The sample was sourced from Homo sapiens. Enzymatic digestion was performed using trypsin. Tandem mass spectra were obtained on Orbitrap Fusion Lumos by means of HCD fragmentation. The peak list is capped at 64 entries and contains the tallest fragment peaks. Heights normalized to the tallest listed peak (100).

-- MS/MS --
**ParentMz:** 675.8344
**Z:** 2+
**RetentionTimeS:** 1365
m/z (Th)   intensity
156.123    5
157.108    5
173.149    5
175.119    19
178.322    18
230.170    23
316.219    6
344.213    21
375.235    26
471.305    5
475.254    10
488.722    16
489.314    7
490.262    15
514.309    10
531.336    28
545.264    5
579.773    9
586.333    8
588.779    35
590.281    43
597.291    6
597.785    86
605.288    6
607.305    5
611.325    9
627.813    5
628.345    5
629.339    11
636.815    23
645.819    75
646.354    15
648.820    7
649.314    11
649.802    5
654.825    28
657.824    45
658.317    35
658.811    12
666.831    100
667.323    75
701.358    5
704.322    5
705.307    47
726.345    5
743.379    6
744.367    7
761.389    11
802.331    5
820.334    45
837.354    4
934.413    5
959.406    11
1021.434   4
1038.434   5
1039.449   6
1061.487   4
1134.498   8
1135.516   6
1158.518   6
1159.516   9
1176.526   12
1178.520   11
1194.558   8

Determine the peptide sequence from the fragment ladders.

Precursor: m/z 675.8344; charge: 2+; neutral mass: 1349.654 Da.

y series, read from the C-terminus, beginning at water plus a proton (19.018):
y1 175.119: +156.101 = R
y3 375.235: +200.116 = a gap that may be L/I + S, or T + V (this step gives no order)
y4 531.336: +156.101 = R
y6 761.389: +230.053 = tentatively D + D
The whole peptide (MH+) lies 589.27 above the last y ion, matching an unassigned stretch

b series read N-terminus first; origin at a proton (1.007):
b1 344.213: +343.206 = N with the terminal +229.16
b2 475.254: +131.041 = M
b3 590.281: +115.027 = D
b4 705.307: +115.026 = D
b5 820.334: +115.027 = D

From these steps alone: (tmt)-NMDDDR<gap 200.116>R.

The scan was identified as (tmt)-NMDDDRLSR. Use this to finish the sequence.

- LS: calculated 200.116, observed 200.116
Calculated mass 1349.656 Da; observed 1349.654 Da.

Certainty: near certain, 99%
Ion assignments: 666.83: precursor-H2O^2, 667.32: precursor-NH3^2, 705.31: b4, 820.33: b5, 590.28: b3, 588.78: b8^2, 531.34: y4, 375.24: y3, 230.17: tag ion, 344.21: b1, 175.12: y1, 488.72: b6^2, 629.34: y5-NH3, 761.39: y6, 959.41: b6-NH3, 514.31: y4-NH3, 475.25: b2, 579.77: b8-H2O^2, 1159.52: b8-NH3, 744.37: y6-NH3, 316.22: a1, 743.38: y6-H2O, 802.33: b5-H2O, 545.26: b7^2, 157.11: y1-H2O